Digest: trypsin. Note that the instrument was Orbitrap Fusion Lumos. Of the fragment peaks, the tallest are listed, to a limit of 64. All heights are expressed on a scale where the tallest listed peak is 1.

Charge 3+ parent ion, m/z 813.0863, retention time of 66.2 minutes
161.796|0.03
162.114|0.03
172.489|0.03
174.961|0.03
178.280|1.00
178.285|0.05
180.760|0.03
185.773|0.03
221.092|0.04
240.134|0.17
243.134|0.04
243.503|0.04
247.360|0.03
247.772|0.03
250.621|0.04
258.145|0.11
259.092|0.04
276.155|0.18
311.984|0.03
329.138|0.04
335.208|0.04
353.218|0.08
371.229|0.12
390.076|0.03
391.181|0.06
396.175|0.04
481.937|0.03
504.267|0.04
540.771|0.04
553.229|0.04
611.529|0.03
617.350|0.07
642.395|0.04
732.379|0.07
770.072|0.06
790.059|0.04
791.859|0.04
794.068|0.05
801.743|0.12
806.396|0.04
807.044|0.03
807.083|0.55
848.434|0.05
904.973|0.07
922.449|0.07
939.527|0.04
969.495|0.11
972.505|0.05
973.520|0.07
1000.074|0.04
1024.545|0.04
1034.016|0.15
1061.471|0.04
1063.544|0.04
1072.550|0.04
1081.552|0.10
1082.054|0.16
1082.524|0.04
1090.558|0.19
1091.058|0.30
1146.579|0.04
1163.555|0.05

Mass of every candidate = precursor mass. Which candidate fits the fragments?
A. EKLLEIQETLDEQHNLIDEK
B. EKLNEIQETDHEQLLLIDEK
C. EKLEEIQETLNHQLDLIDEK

The answer is C. Matched b and y ions stand at 9 for A, 9 for B and 14 for C.

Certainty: firm, 99%
Marked peaks:
  276.155 y2
  391.181 y3
  504.267 y4
  617.350 y5
  732.379 y6
  973.520 y8
  848.434 y14++
  904.973 y15++
  969.495 y16++
  1034.016 y17++
  1090.558 y18++
  770.072 y19+++
  258.145 b2
  371.229 b3
  1081.552 b18++
  1082.054 y18-NH3++
  240.134 b2-H2O
  353.218 b3-H2O
  1072.550 b18-H2O++
  807.083 parent-H2O+++
  243.134 internal LE
  259.092 internal EE
  1091.058 y18++ iso1